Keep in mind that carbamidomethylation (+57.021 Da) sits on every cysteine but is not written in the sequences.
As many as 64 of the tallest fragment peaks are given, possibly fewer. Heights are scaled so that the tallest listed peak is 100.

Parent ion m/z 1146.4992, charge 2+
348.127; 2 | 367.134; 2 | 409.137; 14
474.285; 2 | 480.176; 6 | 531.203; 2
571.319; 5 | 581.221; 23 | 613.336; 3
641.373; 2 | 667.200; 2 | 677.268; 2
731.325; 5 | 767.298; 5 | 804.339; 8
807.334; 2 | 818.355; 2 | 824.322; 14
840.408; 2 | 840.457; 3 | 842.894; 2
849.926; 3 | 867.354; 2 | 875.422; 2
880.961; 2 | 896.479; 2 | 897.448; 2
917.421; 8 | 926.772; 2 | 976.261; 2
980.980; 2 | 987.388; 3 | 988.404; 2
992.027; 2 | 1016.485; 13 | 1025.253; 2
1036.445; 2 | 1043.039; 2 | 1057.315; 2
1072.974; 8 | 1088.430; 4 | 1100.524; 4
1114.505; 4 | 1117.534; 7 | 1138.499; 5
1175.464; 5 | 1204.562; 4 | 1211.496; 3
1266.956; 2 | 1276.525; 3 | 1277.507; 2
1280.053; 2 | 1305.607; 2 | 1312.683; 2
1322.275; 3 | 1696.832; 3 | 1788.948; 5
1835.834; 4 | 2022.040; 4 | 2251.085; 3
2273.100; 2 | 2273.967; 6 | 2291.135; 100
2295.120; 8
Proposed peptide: LVSSPCCIVTSTYGWTANM(+15.99)E 99%
Formula: C97H150N24O34S3
Calculated mass: 2290.9908 Da
Precursor mass error: -3.1 ppm
Share of listed intensity explained: 35%
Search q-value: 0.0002
Species: Mus musculus
Cleavage: one end was not made by the enzyme
Annotated peaks:
409.137 → y3
480.176 → y4
531.203 → internal PCCI
581.221 → y5
767.298 → y6
804.339 → b7
824.322 → y7
917.421 → b8
987.388 → y8
1016.485 → b9
1088.430 → y9
1114.505 → parent-CH4SO++
1117.534 → b10
1175.464 → y10
1204.562 → b11
1276.525 → y11
1305.607 → b12

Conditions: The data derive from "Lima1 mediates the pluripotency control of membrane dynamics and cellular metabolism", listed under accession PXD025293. Sample origin: Mus musculus. Recorded for this sample: treatment: proximity-dependent biotinylation of Lima1 interactors; extract: anti-biotin antibody enrichment of biotinylated peptides. Proteins were digested with trypsin. Instrument = timsTOF Pro. Multiply charged fragments may be listed at their singly charged m/z, since the data were charge-deconvoluted.